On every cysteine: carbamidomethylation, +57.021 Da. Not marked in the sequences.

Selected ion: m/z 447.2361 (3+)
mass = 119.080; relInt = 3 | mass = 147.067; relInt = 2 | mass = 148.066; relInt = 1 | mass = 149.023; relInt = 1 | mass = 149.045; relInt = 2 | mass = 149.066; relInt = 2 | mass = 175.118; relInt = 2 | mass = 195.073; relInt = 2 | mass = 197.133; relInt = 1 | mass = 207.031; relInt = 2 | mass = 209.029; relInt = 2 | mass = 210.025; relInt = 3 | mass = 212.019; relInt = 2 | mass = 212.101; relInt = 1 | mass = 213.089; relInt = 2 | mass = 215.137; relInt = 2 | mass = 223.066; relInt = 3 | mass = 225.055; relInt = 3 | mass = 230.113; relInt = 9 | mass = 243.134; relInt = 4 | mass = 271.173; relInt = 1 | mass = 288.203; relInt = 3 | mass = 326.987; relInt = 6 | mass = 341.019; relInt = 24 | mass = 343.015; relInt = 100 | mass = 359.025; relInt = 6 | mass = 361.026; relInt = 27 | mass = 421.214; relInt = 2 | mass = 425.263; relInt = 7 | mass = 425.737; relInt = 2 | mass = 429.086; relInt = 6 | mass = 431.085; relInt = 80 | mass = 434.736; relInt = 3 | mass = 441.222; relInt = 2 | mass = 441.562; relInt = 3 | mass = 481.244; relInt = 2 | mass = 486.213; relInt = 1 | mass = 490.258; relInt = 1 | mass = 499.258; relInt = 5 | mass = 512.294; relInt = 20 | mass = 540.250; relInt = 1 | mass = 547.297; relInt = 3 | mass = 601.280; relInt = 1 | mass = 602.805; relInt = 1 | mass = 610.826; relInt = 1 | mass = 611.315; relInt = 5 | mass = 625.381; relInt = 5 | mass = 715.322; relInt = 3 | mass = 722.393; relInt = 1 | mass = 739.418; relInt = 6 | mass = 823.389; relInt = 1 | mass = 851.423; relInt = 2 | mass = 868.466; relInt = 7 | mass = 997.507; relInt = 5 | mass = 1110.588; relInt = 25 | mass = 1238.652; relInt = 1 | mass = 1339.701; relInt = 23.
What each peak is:
175.118: y1
288.203: y2
425.263: y3
512.294: y4
625.381: y5
739.418: y6
868.466: y7
434.736: y7++
997.507: y8
499.258: y8++
1110.588: y9
1238.652: y10
230.113: b2
601.280: b5
715.322: b6
271.173: y2-NH3
722.393: y6-NH3
490.258: y8-H2O++
610.826: y10-H2O++
611.315: y10-NH3++
212.101: b2-H2O
213.089: b2-NH3
441.562: prec-NH3+++
1339.701: prec
Sequence: TQLEENISHLR (0.99)
Modified residues: none; Formula: C56H94N18O20; Theoretical neutral mass: 1338.6892 Da; Backbone bonds with an ion: 10 of 10; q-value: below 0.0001; Neutral mass: 1338.686 Da; Order taken from the database: none

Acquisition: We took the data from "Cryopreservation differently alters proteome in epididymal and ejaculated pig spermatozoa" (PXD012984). The sample was taken from Sus scrofa domesticus. Experimental condition: material: spermatozoa. Cleaved with trypsin. Acquisition was done on TripleTOF 5600.